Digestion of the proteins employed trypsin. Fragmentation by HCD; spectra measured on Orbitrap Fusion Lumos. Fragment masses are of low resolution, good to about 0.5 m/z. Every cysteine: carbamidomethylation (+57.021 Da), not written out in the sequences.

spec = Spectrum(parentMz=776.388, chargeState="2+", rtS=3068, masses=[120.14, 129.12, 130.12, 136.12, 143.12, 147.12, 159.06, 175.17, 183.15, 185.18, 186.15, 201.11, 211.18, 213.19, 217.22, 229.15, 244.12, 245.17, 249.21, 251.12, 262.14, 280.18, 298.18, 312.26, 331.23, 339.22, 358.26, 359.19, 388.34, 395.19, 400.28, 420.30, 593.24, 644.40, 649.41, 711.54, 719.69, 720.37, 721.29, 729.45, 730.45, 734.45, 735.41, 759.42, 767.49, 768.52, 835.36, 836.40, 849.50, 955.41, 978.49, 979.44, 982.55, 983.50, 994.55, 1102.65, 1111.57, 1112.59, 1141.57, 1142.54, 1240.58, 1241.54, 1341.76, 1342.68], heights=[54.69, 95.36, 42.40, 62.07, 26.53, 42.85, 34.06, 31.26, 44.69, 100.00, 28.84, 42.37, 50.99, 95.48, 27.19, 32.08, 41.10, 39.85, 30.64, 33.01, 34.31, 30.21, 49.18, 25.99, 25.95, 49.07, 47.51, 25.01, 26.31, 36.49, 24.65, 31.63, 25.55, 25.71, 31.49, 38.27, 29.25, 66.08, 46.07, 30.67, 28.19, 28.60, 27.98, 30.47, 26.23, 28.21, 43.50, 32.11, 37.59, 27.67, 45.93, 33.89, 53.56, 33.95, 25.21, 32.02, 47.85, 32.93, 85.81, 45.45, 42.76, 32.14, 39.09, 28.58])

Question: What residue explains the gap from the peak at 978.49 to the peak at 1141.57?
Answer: The observed gap, 163.08, agrees with the residue mass of tyrosine (Y), 163.06.

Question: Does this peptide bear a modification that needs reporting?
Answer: No.

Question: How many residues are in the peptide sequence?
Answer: It has 13 residues.

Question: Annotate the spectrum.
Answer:
147.12,y1
420.30,y3
734.45,y6
849.50,y7
978.49,y8
1141.57,y9
1341.76,y11
719.69,y12++
211.18,b2
298.18,b3
129.12,y1-H2O
280.18,b3-H2O
183.15,a2
767.49,precursor-H2O++
136.12,imm Y
979.44,y8 iso1
1142.54,y9 iso1
1342.68,y11 iso1

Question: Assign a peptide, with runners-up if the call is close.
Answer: IPSIYEDNSLCIK (99%)

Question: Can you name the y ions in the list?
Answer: y1, y3, y6, y7, y8, y9, y11 and y12.

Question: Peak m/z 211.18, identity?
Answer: The ion b2 accounts for m/z 211.18: the first 2 residues (IP), charge 1+.

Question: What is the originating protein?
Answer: Trimethyllysine dioxygenase, mitochondrial (A0A913XZZ8), residues 306 to 318.

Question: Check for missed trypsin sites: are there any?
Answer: Count: 0.